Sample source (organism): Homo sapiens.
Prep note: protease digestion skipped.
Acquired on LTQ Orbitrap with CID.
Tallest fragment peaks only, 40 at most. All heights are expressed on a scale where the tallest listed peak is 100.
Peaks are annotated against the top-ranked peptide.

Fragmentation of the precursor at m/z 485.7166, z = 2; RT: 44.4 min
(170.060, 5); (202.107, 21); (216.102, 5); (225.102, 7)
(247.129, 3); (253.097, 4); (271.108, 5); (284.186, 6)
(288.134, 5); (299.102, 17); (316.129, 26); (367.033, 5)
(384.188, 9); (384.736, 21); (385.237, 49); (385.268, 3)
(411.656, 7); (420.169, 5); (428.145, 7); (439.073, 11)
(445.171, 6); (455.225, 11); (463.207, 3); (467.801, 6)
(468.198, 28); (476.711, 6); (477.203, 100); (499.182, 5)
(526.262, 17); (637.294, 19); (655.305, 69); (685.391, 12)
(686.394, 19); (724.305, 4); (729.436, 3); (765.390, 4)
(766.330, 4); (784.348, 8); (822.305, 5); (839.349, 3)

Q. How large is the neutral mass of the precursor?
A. With 1.00728 as the proton mass, (m/z − 1.00728) × 2 = 969.419 Da.

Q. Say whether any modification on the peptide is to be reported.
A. No.

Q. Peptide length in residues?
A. The peptide has 8 residues.

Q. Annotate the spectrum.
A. 247.129 [y2] | 384.188 [y3] | 455.225 [y4] | 526.262 [y5] | 655.305 [y6] | 784.348 [y7] | 316.129 [b2] | 445.171 [b3] | 724.305 [b6] | 420.169 [b7++] | 637.294 [y6-H2O] | 766.330 [y7-H2O] | 288.134 [a2] | 476.711 [prec-H2O++] | 477.203 [prec-NH3++]

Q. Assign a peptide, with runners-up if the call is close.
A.
* WEEAAHDL	99%

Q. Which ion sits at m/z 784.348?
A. m/z 784.348 is identified as y7, representing the last 7 residues (EEAAHDL), charge 1+.